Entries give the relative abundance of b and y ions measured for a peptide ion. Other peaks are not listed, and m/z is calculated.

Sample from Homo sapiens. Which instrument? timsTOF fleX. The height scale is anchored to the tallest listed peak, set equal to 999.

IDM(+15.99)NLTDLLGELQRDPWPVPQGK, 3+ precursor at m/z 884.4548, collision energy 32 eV
376.154, 385 (b3)
429.246, 448 (y4)
454.753, 364 (y8++)
490.197, 978 (b4)
590.317, 552 (y10++)
603.281, 489 (b5)
625.367, 510 (y6)
654.346, 624 (y11++)
704.328, 333 (b6)
710.888, 697 (y12++)
803.920, 999 (y14++)
811.446, 239 (y7)
814.919, 770 (b14++)
819.355, 531 (b7)
860.462, 291 (y15++)
872.433, 718 (b15++)
908.499, 270 (y8)
917.005, 780 (y16++)
932.439, 104 (b8)
974.518, 968 (y17++)
1013.999, 645 (b17++)
1023.526, 364 (y9)
1025.042, 780 (y18++)
1045.523, 239 (b9)
1081.584, 884 (y19++)
1112.059, 562 (b19++)
1138.605, 999 (y20++)
1212.123, 395 (y21++)

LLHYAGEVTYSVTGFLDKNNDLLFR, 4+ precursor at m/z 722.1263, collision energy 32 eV
392.703, 754 (b7++)
435.271, 452 (y3)
442.237, 886 (b8++)
492.761, 792 (b9++)
510.285, 877 (y8++)
527.298, 415 (b4)
548.355, 198 (y4)
567.799, 679 (y9++)
574.293, 886 (b10++)
598.335, 679 (b5)
617.809, 735 (b11++)
624.341, 726 (y10++)
655.356, 659 (b6)
663.382, 443 (y5)
697.875, 273 (y11++)
717.867, 886 (b13++)
726.386, 801 (y12++)
776.910, 754 (y13++)
777.425, 990 (y6)
784.399, 500 (b7)
819.912, 650 (b15++)
826.444, 763 (y14++)
869.960, 999 (y15++)
883.467, 698 (b8)
891.468, 443 (y7)
951.491, 424 (y16++)
984.515, 547 (b9)
1002.015, 726 (y17++)
1019.563, 396 (y8)
1051.549, 405 (y18++)
1134.590, 405 (y9)
1169.571, 396 (b21++)
1234.610, 519 (b11)
1247.674, 302 (y10)
1651.880, 377 (y14)

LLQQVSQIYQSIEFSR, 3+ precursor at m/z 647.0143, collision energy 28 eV
369.693, 758 (y6++)
409.219, 545 (y3)
483.293, 404 (b4)
515.254, 298 (y8++)
538.262, 319 (y4)
582.361, 545 (b5)
651.346, 220 (y5)
669.393, 411 (b6)
738.378, 999 (y6)
797.452, 156 (b7)
856.934, 276 (y14++)
866.437, 737 (y7)
910.536, 595 (b8)
1029.500, 468 (y8)
1073.599, 213 (b9)
1357.675, 390 (y11)

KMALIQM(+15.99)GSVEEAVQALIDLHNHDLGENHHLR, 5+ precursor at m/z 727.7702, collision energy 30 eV
445.235, 540 (b8++)
488.751, 607 (b9++)
538.286, 496 (b10++)
602.807, 570 (b11++)
614.302, 525 (y10++)
667.328, 503 (b12++)
671.324, 599 (y11++)
676.364, 333 (y5)
685.407, 296 (b6)
702.847, 555 (b13++)
739.853, 459 (y12++)
752.381, 422 (b14++)
796.395, 540 (y13++)
816.410, 281 (b15++)
832.442, 252 (b7)
851.929, 999 (b16++)
853.909, 836 (y14++)
889.463, 281 (b8)
910.451, 807 (y15++)
966.993, 67 (y16++)
975.512, 296 (y8)
976.495, 511 (b9)
1002.512, 355 (y17++)
1066.541, 444 (y18++)
1075.564, 281 (b10)
1151.594, 215 (y20++)
1204.606, 289 (b11)
1204.619, 67 (b22++)
1280.636, 141 (y22++)

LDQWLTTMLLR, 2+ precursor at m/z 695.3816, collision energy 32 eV
357.177, 473 (b3)
532.328, 224 (y4)
543.256, 421 (b4)
633.375, 255 (y5)
656.340, 380 (b5)
734.423, 869 (y6)
757.388, 234 (b6)
847.507, 999 (y7)
1033.586, 427 (y8)
1161.645, 99 (y9)
1276.672, 354 (y10)

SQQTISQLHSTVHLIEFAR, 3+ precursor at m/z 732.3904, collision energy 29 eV
344.156, 360 (b3)
393.224, 432 (y3)
443.251, 702 (y7++)
445.204, 585 (b4)
543.309, 324 (y9++)
558.288, 441 (b5)
635.351, 342 (y5)
655.354, 477 (y11++)
724.368, 405 (b13++)
773.379, 81 (b7)
775.926, 576 (y13++)
819.442, 909 (y14++)
875.984, 747 (y15++)
885.494, 189 (y7)
886.463, 486 (b8)
926.507, 729 (y16++)
984.562, 468 (y8)
990.537, 999 (y17++)
1023.522, 378 (b9)
1110.554, 198 (b10)
1172.642, 261 (y10)

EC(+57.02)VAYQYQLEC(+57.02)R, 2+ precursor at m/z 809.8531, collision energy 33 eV
290.081, 831 (b2)
335.150, 876 (y2)
389.149, 999 (b3)
460.186, 471 (b4)
464.192, 876 (y3)
577.276, 662 (y4)
623.249, 618 (b5)
751.308, 382 (b6)
868.398, 281 (y6)
914.371, 292 (b7)
996.457, 561 (y7)
1230.557, 775 (y9)
1329.626, 404 (y10)

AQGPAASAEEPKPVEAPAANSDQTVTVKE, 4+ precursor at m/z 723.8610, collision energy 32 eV
276.155, 536 (y2)
476.271, 715 (y4)
496.251, 503 (b6)
560.778, 89 (y10++)
575.340, 430 (y5)
596.296, 374 (y11++)
654.321, 341 (b8)
676.388, 398 (y6)
680.341, 999 (y13++)
715.860, 422 (y14++)
731.862, 341 (b15++)
767.381, 723 (b16++)
783.363, 366 (b9)
804.446, 252 (y7)
815.907, 674 (b17++)
851.426, 772 (b18++)
878.442, 455 (y17++)
886.944, 422 (b19++)
912.406, 106 (b10)
919.473, 374 (y8)
943.966, 641 (b20++)
987.482, 406 (b21++)
1006.505, 569 (y9)
1120.548, 455 (y10)
1155.577, 577 (y22++)
1191.585, 333 (y11)
1234.606, 106 (b13)
1262.622, 471 (y12)
1333.675, 235 (b14)
1359.675, 179 (y13)

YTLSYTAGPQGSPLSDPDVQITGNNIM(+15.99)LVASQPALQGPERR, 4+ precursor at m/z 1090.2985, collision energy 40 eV
465.234, 297 (b4)
628.298, 729 (b5)
729.345, 688 (b6)
761.428, 729 (y14++)
800.383, 675 (b7)
834.946, 729 (y15++)
857.404, 270 (b8)
891.488, 837 (y16++)
948.510, 850 (y17++)
954.457, 500 (b9)
1034.042, 999 (y19++)
1084.566, 837 (y20++)
1139.537, 270 (b11)
1141.108, 918 (y21++)
1205.137, 769 (y22++)
1226.569, 121 (b12)
1360.711, 621 (y25++)
1436.706, 324 (b14)
1461.740, 742 (y27++)
1566.809, 675 (y29++)

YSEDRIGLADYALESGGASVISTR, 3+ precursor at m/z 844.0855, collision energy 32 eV
363.199, 366 (y3)
476.283, 540 (y4)
532.273, 583 (y11++)
560.767, 428 (b10++)
575.351, 292 (y5)
588.815, 999 (y12++)
642.299, 732 (b11++)
662.383, 379 (y6)
677.817, 502 (b12++)
705.865, 391 (y14++)
733.420, 254 (y7)
734.359, 565 (b13++)
764.357, 199 (b6)
790.442, 862 (y8)
798.881, 341 (b14++)
798.897, 509 (y16++)
821.379, 211 (b7)
842.397, 465 (b15++)
847.463, 348 (y9)
870.907, 354 (b16++)
899.418, 279 (b17++)
934.463, 223 (b8)
934.495, 484 (y10)
934.937, 161 (b18++)
978.453, 366 (b19++)
1005.500, 143 (b9)
1027.987, 428 (b20++)
1063.538, 279 (y11)
1076.056, 379 (y21++)
1084.529, 248 (b21++)
1120.527, 329 (b10)
1176.622, 56 (y12)
1178.569, 217 (b23++)
1247.659, 236 (y13)
1354.627, 316 (b12)